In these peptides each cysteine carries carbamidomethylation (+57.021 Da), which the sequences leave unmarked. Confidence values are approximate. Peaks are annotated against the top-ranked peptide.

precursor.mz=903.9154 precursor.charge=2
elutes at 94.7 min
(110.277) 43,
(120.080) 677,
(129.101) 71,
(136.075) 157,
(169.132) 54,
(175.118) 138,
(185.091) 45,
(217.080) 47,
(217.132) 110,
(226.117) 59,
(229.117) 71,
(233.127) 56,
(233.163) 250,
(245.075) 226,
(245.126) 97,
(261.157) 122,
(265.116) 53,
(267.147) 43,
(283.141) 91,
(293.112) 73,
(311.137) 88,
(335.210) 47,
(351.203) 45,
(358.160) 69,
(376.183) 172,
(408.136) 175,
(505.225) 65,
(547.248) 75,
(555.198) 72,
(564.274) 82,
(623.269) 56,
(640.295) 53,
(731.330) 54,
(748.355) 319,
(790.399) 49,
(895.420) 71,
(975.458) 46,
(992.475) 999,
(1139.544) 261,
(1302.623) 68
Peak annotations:
y(1) +R 175.118
y(4) +PYE 564.274
y(6) +PS 748.355
y(7) +F 895.420
y(8) +P 992.475
y(9) +F 1139.544
b(2) +FL 261.157
b(3) +D 376.183
b(4) +E 505.225
y(4)-NH3 547.248
y(6)-NH3 731.330
y(8)-NH3 975.458
a(2) 233.163
int PS 185.091
int DE-CO 217.080
int FP-CO 217.132
int LD 229.117
int DE 245.075
int FP 245.126
int EY-CO 265.116
int YF-CO 283.141
int EY 293.112
int YF 311.137
int LDE 358.160
int DEY 408.136
immonium F 120.080
immonium Y 136.075
Possible identities: {"FLDEYFPFPSPYER": "almost certain"}
Formula: C89H115N17O24; Monoisotopic mass: 1805.8301 Da; Error: -7.7 ppm; Bonds covered: 9 of 13; Source protein: Exopolysaccharide phosphotransferase SCO2594 (SCO2594, Q9L1I2); Protein's organism: Streptomyces coelicolor; Measured neutral mass: 1805.816 Da

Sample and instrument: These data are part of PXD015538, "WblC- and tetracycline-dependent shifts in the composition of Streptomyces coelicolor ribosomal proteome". The sample derives from Streptomyces coelicolor A3(2). Experimental condition: strain: A3(2); material: 70S ribosome fraction; genotype: wblC deletion mutant; treatment: tetracycline; dose: 0.25 µg/ml; time: 2 h. enzyme=trypsin. Fragmentation by HCD; spectra measured on Q Exactive.